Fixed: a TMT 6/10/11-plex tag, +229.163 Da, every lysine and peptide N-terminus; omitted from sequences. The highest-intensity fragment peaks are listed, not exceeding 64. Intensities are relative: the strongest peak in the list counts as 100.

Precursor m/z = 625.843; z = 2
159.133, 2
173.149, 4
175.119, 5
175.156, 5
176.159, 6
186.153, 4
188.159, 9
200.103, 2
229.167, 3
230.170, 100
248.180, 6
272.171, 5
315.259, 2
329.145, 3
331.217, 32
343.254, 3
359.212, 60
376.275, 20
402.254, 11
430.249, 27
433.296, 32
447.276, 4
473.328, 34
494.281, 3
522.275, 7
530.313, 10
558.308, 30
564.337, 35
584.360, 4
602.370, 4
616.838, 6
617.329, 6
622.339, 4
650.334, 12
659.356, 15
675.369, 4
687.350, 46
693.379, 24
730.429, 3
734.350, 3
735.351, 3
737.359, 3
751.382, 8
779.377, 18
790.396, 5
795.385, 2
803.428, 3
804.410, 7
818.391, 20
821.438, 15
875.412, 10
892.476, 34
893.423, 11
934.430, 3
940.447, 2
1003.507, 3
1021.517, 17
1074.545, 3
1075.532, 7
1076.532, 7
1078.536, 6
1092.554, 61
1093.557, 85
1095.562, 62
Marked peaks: 376.28 y1 +K | 433.30 y2 +G | 564.34 y3 +M | 693.38 y4 +E | 821.44 y5 +Q | 892.48 y6 +A | 359.21 b1 +E | 430.25 b2 +A | 558.31 b3 +Q | 687.35 b4 +E | 818.39 b5 +M | 875.41 b6 +G | 675.37 y4-H2O | 803.43 y5-H2O | 804.41 y5-NH3 | 331.22 a1 | 402.25 a2 | 530.31 a3 | 659.36 a4 | 790.40 a5 | 616.84 prec-H2O^2+ | 617.33 prec-NH3^2+ | 200.10 int AQ | 329.15 int AQE | 230.17 tag ion
Candidate sequences:
- EAQEMGK, 99%
Modifications: only the fixed ones
Formula: C47[13C]8H93N11[15N]2O17S
Share of listed intensity explained: 56%
Bond coverage: 6 of 6
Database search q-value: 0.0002
Order not fixed by the main ion series: none

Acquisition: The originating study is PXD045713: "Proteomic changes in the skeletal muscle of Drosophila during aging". The specimen is from Drosophila melanogaster. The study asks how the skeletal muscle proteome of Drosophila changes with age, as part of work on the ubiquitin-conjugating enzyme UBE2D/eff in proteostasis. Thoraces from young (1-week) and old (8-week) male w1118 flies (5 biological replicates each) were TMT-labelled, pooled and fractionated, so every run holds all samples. Experimental condition: run type: fraction series; strain: w1118; material: thorax (skeletal muscle), male; mixed conditions: age 1 week and 8 weeks; fraction: 1. Digest: trypsin. Run on Orbitrap Fusion, fragmented with HCD.